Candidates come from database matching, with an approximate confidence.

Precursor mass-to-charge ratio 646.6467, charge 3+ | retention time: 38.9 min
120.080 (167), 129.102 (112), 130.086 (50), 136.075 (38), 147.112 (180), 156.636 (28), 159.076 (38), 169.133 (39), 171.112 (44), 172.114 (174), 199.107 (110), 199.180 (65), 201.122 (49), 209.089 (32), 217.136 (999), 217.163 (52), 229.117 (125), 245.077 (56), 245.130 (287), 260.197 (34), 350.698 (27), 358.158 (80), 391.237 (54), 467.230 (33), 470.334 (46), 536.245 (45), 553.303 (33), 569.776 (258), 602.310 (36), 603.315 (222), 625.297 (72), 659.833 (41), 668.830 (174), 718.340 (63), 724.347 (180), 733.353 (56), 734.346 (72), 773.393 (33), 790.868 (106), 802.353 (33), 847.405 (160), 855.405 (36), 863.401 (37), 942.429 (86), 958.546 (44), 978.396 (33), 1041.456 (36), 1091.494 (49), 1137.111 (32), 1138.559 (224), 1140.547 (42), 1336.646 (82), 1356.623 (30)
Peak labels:
147.112: y_1
260.197: y_2
391.237: y_3
603.315: y_5
718.340: y_6
855.405: y_7
942.429: y_8
1138.559: y_10
569.776: y_10++
1336.646: y_12
668.830: y_12++
733.353: y_13++
790.868: y_14++
847.405: y_15++
245.130: b_2
129.102: y_1-H2O
130.086: y_1-NH3
659.833: y_12-H2O++
724.347: y_13-H2O++
217.136: a_2
171.112: internal PT-CO
199.107: internal PT
201.122: internal ID-CO
229.117: internal ID
245.077: internal DE
358.158: internal IDE
536.245: internal PVSHD
Peptide candidates: {"MIIDEPTPVSHDPDMIK": "confident"}
Formula: C84H136N20O28S2 | Theoretical neutral mass: 1936.9274 Da | Error: -4.7 ppm | Intensity explained: 75% | Bonds covered: 12 of 16 | Measured neutral mass: 1936.918 Da

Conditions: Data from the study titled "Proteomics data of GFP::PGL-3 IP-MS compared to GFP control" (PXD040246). The specimen is from Caenorhabditis elegans. Experimental condition: material: embryos; treatment: heat stress (26 °C); extract: GFP-Trap immunoprecipitation. Digestion of the proteins employed trypsin. The mass spectrometer used was Orbitrap Exploris 480, with HCD as the fragmentation method.